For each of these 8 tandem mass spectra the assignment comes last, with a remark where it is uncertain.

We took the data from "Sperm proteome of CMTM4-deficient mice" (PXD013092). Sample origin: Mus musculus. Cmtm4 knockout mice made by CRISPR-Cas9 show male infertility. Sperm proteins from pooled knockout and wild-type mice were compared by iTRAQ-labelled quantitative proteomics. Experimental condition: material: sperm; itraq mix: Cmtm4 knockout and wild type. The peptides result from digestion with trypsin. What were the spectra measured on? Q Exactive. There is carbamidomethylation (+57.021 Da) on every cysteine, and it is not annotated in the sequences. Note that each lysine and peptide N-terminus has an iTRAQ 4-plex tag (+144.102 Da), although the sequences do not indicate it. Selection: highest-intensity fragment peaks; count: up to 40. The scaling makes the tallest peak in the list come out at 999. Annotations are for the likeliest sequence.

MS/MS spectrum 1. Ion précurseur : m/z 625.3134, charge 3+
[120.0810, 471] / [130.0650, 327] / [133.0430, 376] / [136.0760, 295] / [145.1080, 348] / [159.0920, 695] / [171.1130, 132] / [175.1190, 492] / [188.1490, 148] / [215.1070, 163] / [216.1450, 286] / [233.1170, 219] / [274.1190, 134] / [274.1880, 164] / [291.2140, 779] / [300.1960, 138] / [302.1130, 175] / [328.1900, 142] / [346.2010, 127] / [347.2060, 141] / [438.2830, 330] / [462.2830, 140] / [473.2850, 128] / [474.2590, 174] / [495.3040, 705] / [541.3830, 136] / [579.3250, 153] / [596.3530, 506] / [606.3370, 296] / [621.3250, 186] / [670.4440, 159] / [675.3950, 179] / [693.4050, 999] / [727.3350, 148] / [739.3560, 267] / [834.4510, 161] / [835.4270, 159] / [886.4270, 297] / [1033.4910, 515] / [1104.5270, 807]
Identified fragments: 291.2140: y1, 438.2830: y2, 495.3040: y3, 596.3530: y4, 693.4050: y5, 347.2060: y5++, 835.4270: b6, 274.1880: y1-NH3, 579.3250: y4-NH3, 675.3950: y5-H2O, 274.1190: internal DW-CO, 302.1130: internal DW, 120.0810: imm. F, 133.0430: imm. C(cam), 159.0920: imm. W, 145.1080: whole tag
Peptide call: SIQ[+0.9840]FVDWCPTGFK - 0.75; alternatively SIQFVDWCPTGFK at M+1 - 0.05
The extra dalton could be deamidation or an isotope peak.

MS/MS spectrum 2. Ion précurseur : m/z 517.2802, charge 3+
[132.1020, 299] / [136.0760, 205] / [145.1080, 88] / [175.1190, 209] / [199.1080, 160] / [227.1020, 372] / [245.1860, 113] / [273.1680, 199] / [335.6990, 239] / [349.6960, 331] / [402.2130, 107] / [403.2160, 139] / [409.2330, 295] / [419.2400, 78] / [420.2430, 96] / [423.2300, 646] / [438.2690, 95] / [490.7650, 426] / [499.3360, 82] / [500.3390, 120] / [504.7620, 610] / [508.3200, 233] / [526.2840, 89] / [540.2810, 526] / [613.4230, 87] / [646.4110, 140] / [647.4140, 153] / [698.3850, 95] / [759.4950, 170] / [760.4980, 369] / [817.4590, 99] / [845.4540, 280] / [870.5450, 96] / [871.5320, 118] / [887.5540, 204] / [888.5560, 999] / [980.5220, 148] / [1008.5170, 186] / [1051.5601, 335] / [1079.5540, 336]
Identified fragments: 132.1020: y1, 245.1860: y2, 438.2690: b2, 698.3850: b4, 349.6960: b4++, 845.4540: b5, 423.2300: b5++, 1008.5170: b6, 504.7620: b6++, 1079.5540: b7, 540.2810: b7++, 817.4590: a5, 980.5220: a6, 1051.5601: a7, 136.0760: imm. Y, 145.1080: whole tag
Peptide call: RHPYFYAPELL - 0.99

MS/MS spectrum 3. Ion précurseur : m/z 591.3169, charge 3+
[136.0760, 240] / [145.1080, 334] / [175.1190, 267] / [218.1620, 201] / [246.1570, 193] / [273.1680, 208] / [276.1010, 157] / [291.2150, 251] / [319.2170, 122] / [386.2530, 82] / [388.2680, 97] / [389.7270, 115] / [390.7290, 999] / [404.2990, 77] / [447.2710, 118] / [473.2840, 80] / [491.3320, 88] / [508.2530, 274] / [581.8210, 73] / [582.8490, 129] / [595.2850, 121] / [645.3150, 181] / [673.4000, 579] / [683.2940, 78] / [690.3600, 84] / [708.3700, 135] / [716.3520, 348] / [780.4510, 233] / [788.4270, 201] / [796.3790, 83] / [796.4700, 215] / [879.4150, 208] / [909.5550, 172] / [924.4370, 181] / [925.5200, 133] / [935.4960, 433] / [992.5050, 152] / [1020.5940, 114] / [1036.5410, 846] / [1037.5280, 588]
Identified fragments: 276.1010: y2, 645.3150: y5, 716.3520: y6, 879.4150: y7, 992.5050: y8, 780.4510: b4, 390.7290: b4++, 447.2710: b5++, 136.0760: imm. Y, 145.1080: whole tag
Peptide call: KTFDLYANVRPC - 0.80

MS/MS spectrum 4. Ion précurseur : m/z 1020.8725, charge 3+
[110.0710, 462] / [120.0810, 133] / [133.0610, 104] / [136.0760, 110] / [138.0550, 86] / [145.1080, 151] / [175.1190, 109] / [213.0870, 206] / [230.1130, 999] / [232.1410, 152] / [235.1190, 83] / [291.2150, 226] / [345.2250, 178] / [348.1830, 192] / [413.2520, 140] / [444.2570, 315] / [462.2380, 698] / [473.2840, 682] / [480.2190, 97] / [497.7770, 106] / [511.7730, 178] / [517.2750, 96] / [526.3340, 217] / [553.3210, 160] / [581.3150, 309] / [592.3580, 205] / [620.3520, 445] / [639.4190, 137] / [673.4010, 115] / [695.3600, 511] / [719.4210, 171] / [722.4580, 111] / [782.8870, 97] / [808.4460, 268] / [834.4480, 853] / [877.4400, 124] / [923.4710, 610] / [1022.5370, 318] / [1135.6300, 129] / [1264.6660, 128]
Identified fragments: 444.2570: b3, 581.3150: b4, 695.3600: b5, 348.1830: b5++, 808.4460: b6, 923.4710: b7, 462.2380: b7++, 1022.5370: b8, 511.7730: b8++, 1135.6300: b9, 1264.6660: b10, 782.8870: b13++, 235.1190: y2-H2O, 553.3210: a4, 480.2190: internal HNID, 110.0710: imm. H, 120.0810: imm. F, 145.1080: whole tag
Peptide call: LGEHNIDVLEGNEQFINAAKIITHP - 0.90

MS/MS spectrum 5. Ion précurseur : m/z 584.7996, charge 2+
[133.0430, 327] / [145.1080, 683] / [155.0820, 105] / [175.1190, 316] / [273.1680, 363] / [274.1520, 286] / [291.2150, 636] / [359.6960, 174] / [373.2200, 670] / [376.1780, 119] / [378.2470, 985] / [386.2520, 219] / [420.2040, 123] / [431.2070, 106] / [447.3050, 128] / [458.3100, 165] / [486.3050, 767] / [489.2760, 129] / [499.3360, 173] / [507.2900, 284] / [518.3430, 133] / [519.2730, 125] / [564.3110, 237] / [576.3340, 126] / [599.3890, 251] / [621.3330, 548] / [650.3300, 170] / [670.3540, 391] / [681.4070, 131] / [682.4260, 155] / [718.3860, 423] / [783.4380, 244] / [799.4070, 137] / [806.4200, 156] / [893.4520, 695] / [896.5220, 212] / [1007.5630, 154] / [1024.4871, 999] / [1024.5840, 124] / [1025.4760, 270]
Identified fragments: 175.1190: y1, 650.3300: y5, 806.4200: y7, 893.4520: y8, 420.2040: b3, 519.2730: b4, 431.2070: y3-NH3, 133.0430: imm. C(cam), 145.1080: whole tag
Peptide call: MSGVTTCLR - 0.90

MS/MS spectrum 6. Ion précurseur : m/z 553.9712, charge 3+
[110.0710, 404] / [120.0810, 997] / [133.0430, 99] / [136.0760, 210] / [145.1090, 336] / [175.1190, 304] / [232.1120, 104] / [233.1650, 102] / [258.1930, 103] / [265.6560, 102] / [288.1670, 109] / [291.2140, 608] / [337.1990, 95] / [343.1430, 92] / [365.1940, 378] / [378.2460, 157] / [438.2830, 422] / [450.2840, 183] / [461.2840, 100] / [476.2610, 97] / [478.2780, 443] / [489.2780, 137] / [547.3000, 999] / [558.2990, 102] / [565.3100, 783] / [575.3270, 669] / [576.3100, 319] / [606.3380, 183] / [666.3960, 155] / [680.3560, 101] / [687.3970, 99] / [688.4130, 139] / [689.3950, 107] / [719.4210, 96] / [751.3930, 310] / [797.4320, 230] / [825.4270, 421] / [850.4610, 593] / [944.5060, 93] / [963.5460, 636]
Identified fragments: 291.2140: y1, 378.2460: y2, 461.2840: y3, 575.3270: y4, 288.1670: y4++, 688.4130: y5, 365.1940: b2, 478.2780: b3, 565.3100: b4, 825.4270: b6, 558.2990: y4-NH3, 547.3000: b4-H2O, 337.1990: a2, 450.2840: a3, 797.4320: a6, 120.0810: imm. F, 136.0760: imm. Y, 145.1090: whole tag
Peptide call: GYISPYFINT[-18.0106]SK - 0.90

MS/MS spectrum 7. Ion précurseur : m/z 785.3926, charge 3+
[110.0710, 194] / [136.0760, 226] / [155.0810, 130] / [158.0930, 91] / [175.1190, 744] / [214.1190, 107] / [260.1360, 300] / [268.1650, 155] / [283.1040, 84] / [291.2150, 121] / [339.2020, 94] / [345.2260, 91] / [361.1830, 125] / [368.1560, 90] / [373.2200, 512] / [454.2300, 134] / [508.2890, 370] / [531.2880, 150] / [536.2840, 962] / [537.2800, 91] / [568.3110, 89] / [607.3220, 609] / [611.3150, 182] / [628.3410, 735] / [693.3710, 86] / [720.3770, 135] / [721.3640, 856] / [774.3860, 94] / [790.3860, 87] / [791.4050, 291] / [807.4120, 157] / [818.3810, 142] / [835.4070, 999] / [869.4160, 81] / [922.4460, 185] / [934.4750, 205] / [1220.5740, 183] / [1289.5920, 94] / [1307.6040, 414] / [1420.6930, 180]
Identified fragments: 175.1190: y1, 361.1830: y3, 531.2880: y5, 628.3410: y6, 791.4050: y7, 922.4460: y8, 1220.5740: y12, 1307.6040: y13, 1420.6930: y14, 260.1360: b1, 373.2200: b2, 536.2840: b3, 607.3220: b4, 721.3640: b5, 835.4070: b6, 934.4750: b7, 158.0930: y1-NH3, 611.3150: y6-NH3, 774.3860: y7-NH3, 1289.5920: y13-H2O, 818.3810: b6-NH3, 345.2260: a2, 508.2890: a3, 693.3710: a5, 807.4120: a6, 155.0810: internal PG, 214.1190: internal NV, 268.1650: internal PGI, 339.2020: internal PGIA, 454.2300: internal PGIAD, 136.0760: imm. Y
Peptide call: DLYANNVLSGGT[-18.0106]TMYPGIADR - 0.40; alternatively DLYANNVLSGGTT[-18.0106]MYPGIADR - 0.40
The doubt is over which residue is modified.

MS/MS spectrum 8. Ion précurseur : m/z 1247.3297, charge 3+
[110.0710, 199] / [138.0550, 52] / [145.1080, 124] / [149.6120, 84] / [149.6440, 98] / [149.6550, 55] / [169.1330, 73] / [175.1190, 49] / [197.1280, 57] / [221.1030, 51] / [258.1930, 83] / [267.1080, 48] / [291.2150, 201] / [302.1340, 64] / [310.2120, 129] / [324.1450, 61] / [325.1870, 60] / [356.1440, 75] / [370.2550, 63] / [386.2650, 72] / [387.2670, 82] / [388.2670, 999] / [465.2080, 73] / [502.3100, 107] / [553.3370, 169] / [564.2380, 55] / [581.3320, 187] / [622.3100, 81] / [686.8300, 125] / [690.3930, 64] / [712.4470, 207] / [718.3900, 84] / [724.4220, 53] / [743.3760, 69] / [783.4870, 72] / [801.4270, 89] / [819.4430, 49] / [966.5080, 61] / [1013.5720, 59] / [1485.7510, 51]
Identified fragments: 291.2150: y1, 388.2670: y2, 502.3100: y3, 712.4470: y5, 783.4870: y6, 1013.5720: y8, 258.1930: b1, 581.3320: b3, 718.3900: b4, 819.4430: b5, 966.5080: b6, 622.3100: b8++, 686.8300: b9++, 1485.7510: b10, 743.3760: b10++, 370.2550: y2-H2O, 801.4270: b5-H2O, 553.3370: a3, 690.3930: a4, 169.1330: internal PV-CO, 197.1280: internal PV, 267.1080: internal EH, 302.1340: internal TEA, 310.2120: internal PVL, 324.1450: internal WH, 325.1870: internal PLN, 356.1440: internal PEE, 110.0710: imm. H, 145.1080: whole tag
Peptide call: IWHHTFYNELRVAPEEHPVLLTEAPLNPK at M+1 - 0.90